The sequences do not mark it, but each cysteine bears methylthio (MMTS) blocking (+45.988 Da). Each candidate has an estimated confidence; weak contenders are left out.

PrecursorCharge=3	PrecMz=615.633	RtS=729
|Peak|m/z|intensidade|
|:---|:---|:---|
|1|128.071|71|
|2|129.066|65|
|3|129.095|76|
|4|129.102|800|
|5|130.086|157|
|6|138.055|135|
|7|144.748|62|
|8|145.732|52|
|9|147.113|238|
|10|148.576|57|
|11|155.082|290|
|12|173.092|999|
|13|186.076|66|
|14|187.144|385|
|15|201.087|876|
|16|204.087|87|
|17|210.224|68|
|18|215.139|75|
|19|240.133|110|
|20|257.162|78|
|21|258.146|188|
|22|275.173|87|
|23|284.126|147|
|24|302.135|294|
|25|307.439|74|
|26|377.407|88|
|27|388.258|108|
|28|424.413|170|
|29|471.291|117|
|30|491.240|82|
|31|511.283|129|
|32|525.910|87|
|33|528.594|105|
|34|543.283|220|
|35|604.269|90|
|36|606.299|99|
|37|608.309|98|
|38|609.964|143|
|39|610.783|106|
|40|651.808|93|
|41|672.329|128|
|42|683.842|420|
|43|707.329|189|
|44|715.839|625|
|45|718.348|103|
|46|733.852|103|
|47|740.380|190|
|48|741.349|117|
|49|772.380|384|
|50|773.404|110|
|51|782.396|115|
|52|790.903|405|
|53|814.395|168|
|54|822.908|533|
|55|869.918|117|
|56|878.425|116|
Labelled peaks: y1 (147.113); y2 (275.173); y3 (388.258); y8^2+ (543.283); y10^2+ (672.329); y11^2+ (715.839); y12^2+ (772.380); y13^2+ (822.908); b2 (201.087); b3 (302.135); y1-H2O (129.102); y1-NH3 (130.086); y2-H2O (257.162); y2-NH3 (258.146); y4-CH4SO (471.291); y8-CH4SO^2+ (511.283); y11-CH4SO^2+ (683.842); y11-NH3^2+ (707.329); y12-CH4SO^2+ (740.380); y13-CH4SO^2+ (790.903); y13-NH3^2+ (814.395); y14-H2O^2+ (878.425); b3-H2O (284.126); a2 (173.092); precursor-NH3^3+ (609.964); int TL-CO (187.144); int TL (215.139)
Suggested sequence: AETLSEEHRQEM[+15.9949]LQK
Posterior probability: 99%
Modified residues: oxidation on M12
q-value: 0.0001
Observed mass: 1843.877 Da

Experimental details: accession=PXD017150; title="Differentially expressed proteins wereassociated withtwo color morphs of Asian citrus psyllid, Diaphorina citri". Sample origin: Diaphorina citri. Peptides were generated by digestion with trypsin. The instrument used was Q Exactive.